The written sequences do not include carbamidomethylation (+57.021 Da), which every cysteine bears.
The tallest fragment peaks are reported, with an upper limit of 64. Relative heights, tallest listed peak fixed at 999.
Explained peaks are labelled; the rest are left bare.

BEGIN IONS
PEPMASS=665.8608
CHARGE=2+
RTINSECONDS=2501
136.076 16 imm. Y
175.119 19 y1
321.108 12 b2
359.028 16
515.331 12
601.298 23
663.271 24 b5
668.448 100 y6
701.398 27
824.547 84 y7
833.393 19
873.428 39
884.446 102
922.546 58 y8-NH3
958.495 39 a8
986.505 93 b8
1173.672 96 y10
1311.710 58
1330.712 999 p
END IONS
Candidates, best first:
#1 (fo)-EYADRPLLLGR (85%)
Modifications: formylation on the N-terminus | Monoisotopic mass: 1329.7041 Da | Precursor mass error: +2.2 ppm | Bonds covered: 6 of 10 | Species: Chlamydomonas reinhardtii

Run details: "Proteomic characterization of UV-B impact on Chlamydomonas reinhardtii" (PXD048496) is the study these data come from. The analysed material came from Chlamydomonas reinhardtii. Experimental condition: material: cells, membrane-enriched pellet; treatment: control (UV-B blocked); time: 16 h; medium: High Salt Medium. Proteolytic enzyme: trypsin. MS used: Q Exactive HF.